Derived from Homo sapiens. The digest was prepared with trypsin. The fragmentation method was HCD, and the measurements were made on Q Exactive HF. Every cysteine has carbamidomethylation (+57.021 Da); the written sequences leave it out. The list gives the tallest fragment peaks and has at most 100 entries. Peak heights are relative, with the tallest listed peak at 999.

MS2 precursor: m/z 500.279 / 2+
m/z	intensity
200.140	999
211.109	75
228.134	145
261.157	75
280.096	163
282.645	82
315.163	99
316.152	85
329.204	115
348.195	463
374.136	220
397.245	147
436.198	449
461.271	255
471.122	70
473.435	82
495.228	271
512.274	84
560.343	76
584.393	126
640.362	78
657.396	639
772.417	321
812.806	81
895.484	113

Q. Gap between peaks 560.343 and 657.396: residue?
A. gap=97.053; residue=proline (P); residue mass=97.053

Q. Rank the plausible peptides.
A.
* NIDPVK(+72.02)NK 0.85

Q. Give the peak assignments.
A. 200.140 a2, 211.109 b2-NH3, 228.134 b2, 261.157 y2, 315.163 a3, 329.204 y5^2+, 397.245 int PVK(+72.02), 461.271 y3, 512.274 int DPVK(+72.02), 560.343 y4, 640.362 y5-NH3, 657.396 y5, 772.417 y6

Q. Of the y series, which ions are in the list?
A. y2, y3, y4, y5 and y6.

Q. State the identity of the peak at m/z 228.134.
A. m/z 228.134 is due to b2, that is, the first 2 residues (NI), charge 1+.

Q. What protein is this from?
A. Sister chromatid cohesion protein PDS5 homolog A (PDS5A, Q29RF7), residues 1212 to 1219.